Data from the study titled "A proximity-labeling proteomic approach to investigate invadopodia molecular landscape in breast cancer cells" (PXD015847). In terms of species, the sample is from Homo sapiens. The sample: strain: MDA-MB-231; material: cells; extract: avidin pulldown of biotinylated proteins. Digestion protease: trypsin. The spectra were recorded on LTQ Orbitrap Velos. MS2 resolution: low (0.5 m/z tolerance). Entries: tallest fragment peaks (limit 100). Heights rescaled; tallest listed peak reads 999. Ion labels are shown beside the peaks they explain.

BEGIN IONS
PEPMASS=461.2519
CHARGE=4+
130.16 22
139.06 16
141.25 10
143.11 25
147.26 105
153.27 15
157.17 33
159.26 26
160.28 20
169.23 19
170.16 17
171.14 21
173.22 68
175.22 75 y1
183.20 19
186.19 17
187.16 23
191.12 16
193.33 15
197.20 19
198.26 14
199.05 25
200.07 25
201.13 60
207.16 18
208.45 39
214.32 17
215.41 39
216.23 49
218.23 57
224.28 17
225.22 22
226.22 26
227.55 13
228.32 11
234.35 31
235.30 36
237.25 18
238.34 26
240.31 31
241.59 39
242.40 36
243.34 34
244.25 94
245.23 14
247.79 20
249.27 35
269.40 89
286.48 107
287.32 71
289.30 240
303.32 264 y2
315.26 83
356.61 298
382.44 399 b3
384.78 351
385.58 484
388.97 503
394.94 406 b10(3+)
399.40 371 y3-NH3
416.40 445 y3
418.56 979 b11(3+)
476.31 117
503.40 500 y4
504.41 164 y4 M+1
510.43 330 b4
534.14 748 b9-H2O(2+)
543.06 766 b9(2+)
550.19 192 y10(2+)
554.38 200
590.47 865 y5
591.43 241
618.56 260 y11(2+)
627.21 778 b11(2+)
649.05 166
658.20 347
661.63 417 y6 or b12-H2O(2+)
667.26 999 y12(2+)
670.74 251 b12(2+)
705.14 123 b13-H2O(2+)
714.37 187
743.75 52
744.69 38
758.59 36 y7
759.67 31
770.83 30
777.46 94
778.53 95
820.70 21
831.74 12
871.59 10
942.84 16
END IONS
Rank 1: (cam)-RPAQPHRPSPASSLQR [70%] or anything else [30%]
Precursor neutral mass: 1840.978 Da